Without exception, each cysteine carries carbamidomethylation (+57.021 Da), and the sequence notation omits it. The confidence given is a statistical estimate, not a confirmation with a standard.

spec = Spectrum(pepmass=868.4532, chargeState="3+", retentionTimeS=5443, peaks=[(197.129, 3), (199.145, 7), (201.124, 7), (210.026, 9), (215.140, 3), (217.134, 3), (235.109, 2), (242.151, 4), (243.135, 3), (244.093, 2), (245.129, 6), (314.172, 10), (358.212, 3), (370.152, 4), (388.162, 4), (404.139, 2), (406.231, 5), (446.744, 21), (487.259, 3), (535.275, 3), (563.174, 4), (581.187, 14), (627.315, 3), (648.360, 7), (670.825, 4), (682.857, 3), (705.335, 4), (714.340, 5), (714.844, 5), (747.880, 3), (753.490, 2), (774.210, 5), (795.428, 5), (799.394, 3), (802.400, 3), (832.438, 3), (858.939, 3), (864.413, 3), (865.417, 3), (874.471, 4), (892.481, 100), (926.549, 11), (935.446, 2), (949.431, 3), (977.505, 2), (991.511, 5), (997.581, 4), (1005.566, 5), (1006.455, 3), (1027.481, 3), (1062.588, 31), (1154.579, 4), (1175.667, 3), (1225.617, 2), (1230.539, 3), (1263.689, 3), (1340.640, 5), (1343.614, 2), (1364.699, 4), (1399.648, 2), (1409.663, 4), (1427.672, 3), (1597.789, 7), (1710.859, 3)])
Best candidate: VVDFTTAKEYADSLGIPFLETSAK selected as M+1 (prob. 0.90) or VVDYTTAKEFADSLGIPFLETSAK selected as M+1 (prob. 0.05)
Different peptides fit this precursor.
Mods: none
Elemental formula: C119H184N26O39
Theoretical neutral mass: 2601.3214 Da
Bond coverage: 14 of 23
Labelled peaks under the best match:
- 406.231: y4
- 535.275: y5
- 648.360: y6
- 795.428: y7
- 892.481: y8
- 446.744: y8²⁺
- 1005.566: y9
- 1062.588: y10
- 1175.667: y11
- 199.145: b2
- 314.172: b3
- 991.511: b9
- 1154.579: b10
- 1225.617: b11
- 1340.640: b12
- 670.825: b12²⁺
- 1427.672: b13
- 714.340: b13²⁺
- 1597.789: b15
- 799.394: b15²⁺
- 1710.859: b16
- 201.124: y2-NH3
- 874.471: y8-H2O
- 487.259: b9-H2O²⁺
- 1409.663: b13-H2O
- 705.335: b13-H2O²⁺
- 215.140: internal-LE-CO
- 217.134: internal-PF-CO
- 235.109: internal-YA
- 243.135: internal-LE
- 245.129: internal-PF
- 358.212: internal-IPF
- 714.844: b13²⁺ iso1

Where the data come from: The protein sample was treated with trypsin for digestion. How were the spectra acquired? On Q Exactive, using HCD.